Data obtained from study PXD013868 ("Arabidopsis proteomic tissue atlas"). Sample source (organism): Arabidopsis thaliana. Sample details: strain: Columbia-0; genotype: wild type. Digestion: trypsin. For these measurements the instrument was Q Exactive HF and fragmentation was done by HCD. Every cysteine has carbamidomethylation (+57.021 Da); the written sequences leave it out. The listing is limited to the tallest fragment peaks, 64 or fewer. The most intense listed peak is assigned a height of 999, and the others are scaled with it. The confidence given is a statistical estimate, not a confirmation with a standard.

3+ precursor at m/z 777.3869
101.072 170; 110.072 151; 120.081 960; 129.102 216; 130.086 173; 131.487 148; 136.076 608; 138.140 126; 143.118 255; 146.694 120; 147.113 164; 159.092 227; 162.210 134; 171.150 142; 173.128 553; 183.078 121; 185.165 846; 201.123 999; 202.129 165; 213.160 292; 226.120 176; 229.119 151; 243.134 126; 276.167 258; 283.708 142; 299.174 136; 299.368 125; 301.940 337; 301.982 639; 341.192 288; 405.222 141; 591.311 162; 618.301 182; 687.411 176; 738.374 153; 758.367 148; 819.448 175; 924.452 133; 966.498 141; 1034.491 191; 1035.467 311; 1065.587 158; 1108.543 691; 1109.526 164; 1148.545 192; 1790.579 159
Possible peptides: {"KEELFEM[Oxidation]VSIPSWFTVDTR": 0.90}
Modified residues: oxidation on M7; Chemical formula: C106H160N24O33S; Calculated monoisotopic mass: 2329.1300 Da; Precursor mass error: +3.8 ppm; Matched intensity: 24%; Residues the ladder does not order: K1-S9, P11-S12, T15-D17, T18-R19
Matched peaks:
- F immonium, 120.081
- W immonium, 159.092
- y2, 276.167
- y5, 591.311
- y6, 738.374
- b6-H2O, 758.367
- y7, 924.452
- y9, 1108.543
- b9, 1109.526